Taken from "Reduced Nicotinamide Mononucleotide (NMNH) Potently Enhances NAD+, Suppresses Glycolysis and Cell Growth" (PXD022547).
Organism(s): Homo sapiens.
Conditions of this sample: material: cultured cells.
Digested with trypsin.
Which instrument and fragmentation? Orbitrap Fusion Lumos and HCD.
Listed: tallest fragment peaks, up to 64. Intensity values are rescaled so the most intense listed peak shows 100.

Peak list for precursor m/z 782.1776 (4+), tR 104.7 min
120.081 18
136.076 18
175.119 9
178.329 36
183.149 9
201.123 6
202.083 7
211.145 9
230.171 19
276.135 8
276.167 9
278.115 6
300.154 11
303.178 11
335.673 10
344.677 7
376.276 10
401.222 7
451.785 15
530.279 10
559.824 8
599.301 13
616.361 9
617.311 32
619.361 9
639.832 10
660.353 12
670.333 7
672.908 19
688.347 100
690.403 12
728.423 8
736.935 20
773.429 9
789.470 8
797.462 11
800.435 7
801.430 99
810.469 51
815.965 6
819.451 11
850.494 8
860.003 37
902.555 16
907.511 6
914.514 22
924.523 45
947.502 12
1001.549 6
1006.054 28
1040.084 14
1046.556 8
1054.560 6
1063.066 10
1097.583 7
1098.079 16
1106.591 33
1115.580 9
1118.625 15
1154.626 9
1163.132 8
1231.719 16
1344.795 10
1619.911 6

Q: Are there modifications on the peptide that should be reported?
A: Yes, this peptide carries a TMT 6/10/11-plex tag on the N-terminus and a TMT 6/10/11-plex tag on K20.

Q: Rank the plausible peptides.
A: [TMT6plex]-DANSALLSNYEVFQLLTDLK[TMT6plex]EQR
Probability correct: 0.99

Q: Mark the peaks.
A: y1 (175.119); y2 (303.178); y4 (789.470); y5 (902.555); y5++ (451.785); y7 (1118.625); y7++ (559.824); y8 (1231.719); y8++ (616.361); y9 (1344.795); y9++ (672.908); y10++ (736.935); y11 (1619.911); y11++ (810.469); y12++ (860.003); y13++ (924.523); y14++ (1006.054); y15++ (1063.066); y16++ (1106.591); y17++ (1163.132); b3 (530.279); b4 (617.311); b5 (688.347); b6 (801.430); b7 (914.514); b8 (1001.549); b9 (1115.580); y10-NH3++ (728.423); y15-NH3++ (1054.560); y16-NH3++ (1098.079); y17-NH3++ (1154.626); b4-H2O (599.301); b5-H2O (670.333); b9-H2O (1097.583); a5 (660.353); int LS (201.123); int NS (202.083); int FQ (276.135); int NY (278.115); imm(F) (120.081); imm(Y) (136.076); tag ion (230.171)